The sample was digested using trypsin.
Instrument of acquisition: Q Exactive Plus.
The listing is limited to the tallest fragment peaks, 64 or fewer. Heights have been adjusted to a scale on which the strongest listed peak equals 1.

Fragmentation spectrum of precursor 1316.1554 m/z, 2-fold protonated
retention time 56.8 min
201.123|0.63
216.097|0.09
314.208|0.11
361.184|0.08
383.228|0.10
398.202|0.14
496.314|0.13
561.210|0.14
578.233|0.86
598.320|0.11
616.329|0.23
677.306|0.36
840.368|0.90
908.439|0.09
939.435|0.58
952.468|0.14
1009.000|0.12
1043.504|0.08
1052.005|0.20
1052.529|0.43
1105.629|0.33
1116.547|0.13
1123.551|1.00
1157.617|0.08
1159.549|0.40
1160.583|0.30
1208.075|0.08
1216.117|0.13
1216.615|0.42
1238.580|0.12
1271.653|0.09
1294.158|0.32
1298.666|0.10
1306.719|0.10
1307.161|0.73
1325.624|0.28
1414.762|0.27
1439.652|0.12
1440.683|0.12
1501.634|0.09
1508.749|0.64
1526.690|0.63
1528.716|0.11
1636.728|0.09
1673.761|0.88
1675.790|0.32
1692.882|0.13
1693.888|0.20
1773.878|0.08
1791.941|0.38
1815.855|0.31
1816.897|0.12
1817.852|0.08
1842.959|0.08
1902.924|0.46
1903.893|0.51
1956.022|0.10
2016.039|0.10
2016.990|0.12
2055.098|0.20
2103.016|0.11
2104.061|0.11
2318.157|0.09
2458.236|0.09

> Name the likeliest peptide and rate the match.
1. TVISQSLSK[+14.0157]FSNSDAIVYVGC[+57.0215]GER: high, 90%

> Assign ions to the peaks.
y3 +GER (361.184), y5 +GC[+57.0215] (578.233), y6 +V (677.306), y7 +Y (840.368), y8 +V (939.435), y9 +I (1052.529), y10 +A (1123.551), y11 +D (1238.580), y12 +S (1325.624), y13 +N (1439.652), y14 +S (1526.690), y15 +F (1673.761), y16 +K[+14.0157] (1815.855), y16(2+) (908.439), y17 +S (1902.924), y19 +SL (2103.016), y19(2+) (1052.005), y21(2+) +SQ (1159.549), y22(2+) +I (1216.117), b2 +TV (201.123), b3 +I (314.208), b6 +SQS (616.329), b10 (1105.629), b12 +SN (1306.719), b14 +SD (1508.749), b16 +AI (1692.882), b17 +V (1791.941), y5-NH3 (561.210), y19-NH3(2+) (1043.504), b4-H2O (383.228), b6-H2O (598.320), p-H2O(2+) (1307.161), SQ internal (216.097), b16 isotope (1693.888)

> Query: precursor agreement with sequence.
The calculated m/z equals 1316.1578; accordingly, the error equals -1.8 ppm.

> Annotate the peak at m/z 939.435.
The peak at m/z 939.435 is assigned to y8, which represents the last 8 residues (VYVGCGER), charge 1+.

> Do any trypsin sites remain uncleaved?
No missed cleavages.

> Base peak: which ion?
At m/z 1123.551 the ion is y10, which denotes the last 10 residues (AIVYVGCGER), charge 1+.